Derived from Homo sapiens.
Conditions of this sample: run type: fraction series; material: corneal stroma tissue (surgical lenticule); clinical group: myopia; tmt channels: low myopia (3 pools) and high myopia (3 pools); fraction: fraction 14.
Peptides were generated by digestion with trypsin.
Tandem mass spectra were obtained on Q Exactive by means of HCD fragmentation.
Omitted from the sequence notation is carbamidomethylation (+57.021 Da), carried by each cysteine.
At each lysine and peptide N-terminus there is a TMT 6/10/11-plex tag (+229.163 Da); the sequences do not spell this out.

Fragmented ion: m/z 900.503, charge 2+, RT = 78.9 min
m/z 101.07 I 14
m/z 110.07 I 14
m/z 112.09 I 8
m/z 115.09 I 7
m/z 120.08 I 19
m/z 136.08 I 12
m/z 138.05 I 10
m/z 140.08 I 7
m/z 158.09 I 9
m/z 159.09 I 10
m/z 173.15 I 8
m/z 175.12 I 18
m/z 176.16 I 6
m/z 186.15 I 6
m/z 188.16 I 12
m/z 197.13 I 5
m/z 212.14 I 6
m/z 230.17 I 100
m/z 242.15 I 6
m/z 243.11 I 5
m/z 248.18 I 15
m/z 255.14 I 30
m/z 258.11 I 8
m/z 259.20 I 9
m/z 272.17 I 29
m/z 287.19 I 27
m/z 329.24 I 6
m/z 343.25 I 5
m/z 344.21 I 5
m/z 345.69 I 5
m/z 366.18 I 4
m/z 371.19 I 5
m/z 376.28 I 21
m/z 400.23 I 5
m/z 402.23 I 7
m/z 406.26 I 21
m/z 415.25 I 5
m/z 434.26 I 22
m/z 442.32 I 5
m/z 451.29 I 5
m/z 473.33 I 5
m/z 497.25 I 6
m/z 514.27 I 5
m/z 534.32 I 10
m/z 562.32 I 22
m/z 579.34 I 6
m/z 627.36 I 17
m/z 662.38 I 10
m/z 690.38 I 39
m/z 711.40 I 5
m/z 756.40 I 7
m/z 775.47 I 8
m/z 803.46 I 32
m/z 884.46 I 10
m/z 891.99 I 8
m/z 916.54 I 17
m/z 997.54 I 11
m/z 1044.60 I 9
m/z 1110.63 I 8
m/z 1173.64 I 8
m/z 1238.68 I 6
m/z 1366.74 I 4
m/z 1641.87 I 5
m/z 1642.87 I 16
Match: GFQQLLQELNQPR
Match confidence: 0.99
Calculated monoisotopic mass: 1798.9893 Da
Cleavages seen: 12 of 12
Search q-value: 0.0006
Organism: Homo sapiens
Neutral mass: 1798.991 Da
Order not fixed by the main ion series: none
Peak assignments:
101.07	imm(Q)
112.09	imm(R-NH3)
120.08	imm(F)
158.09	y1-NH3
175.12	y1
230.17	cleaved tag
242.15	int. QL
243.11	int. NQ
255.14	y2-NH3
258.11	int. QE
259.20	a1
272.17	y2
287.19	b1
371.19	int. LQE
400.23	y3
406.26	a2
434.26	b2
497.25	y4-NH3
514.27	y4
534.32	a3
562.32	b3
627.36	y5
662.38	a4
690.38	b4
756.40	y6
775.47	a5
803.46	b5
884.46	y7
891.99	p-NH3^2+
916.54	b6
997.54	y8
1044.60	b7
1110.63	y9
1173.64	b8
1238.68	y10
1366.74	y11